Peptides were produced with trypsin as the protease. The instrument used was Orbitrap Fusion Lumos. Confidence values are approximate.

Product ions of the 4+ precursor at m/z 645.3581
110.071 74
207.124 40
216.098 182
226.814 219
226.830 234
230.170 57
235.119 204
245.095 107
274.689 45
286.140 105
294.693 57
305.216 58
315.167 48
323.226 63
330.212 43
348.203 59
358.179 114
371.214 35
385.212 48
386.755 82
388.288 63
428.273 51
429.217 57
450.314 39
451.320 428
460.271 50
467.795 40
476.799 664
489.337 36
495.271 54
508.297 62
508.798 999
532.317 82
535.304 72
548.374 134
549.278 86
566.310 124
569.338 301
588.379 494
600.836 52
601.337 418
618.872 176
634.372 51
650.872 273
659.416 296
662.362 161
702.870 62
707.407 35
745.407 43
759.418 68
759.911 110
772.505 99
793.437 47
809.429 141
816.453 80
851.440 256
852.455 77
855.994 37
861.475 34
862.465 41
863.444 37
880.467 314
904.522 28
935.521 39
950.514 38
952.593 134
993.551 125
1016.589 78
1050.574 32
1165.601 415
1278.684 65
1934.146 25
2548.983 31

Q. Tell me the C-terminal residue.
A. K, lysine.

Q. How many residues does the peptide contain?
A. 21 residues long.

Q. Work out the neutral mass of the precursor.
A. Computed: 2577.403 Da. Method: (m/z − 1.00728) × 4.

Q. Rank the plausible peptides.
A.
1. TNVPHIFAIGDIVGQPM[Oxidation]LAHK[TMTpro] [95%]

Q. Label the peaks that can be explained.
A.
mz,ion
110.071,H immonium
207.124,int(PH-CO)
216.098,b2
235.119,int(PH)
245.095,int(PM[Oxidation])
286.140,int(IGD)
294.693,y2^2
305.216,tag ion
315.167,b3
330.212,y3^2
348.203,int(PHI)
358.179,int(PM[Oxidation]L)
386.755,y4^2
428.273,y5-CH4SO^2
429.217,int(PM[Oxidation]LA)
451.320,y1
460.271,y5^2
476.799,y6-CH4SO^2
495.271,int(PHIF)
508.798,y6^2
549.278,b5
566.310,int(PHIFA)
569.338,y8-CH4SO^2
588.379,y2
601.337,y8^2
618.872,y9-CH4SO^2
650.872,y9^2
659.416,y3
662.362,b6
707.407,y10^2
772.505,y4
793.437,y12^2
809.429,b7
862.465,b8-H2O
863.444,b8-NH3
880.467,b8
950.514,y15-NH3^2
952.593,y6-CH4SO
993.551,b9
1016.589,y6
1050.574,b10
1165.601,b11
1278.684,b12

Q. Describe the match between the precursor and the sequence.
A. The m/z calculates to 645.3588, so the error is -1.1 ppm.

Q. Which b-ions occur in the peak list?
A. b2, b3, b5, b6, b7, b8, b9, b10, b11 and b12.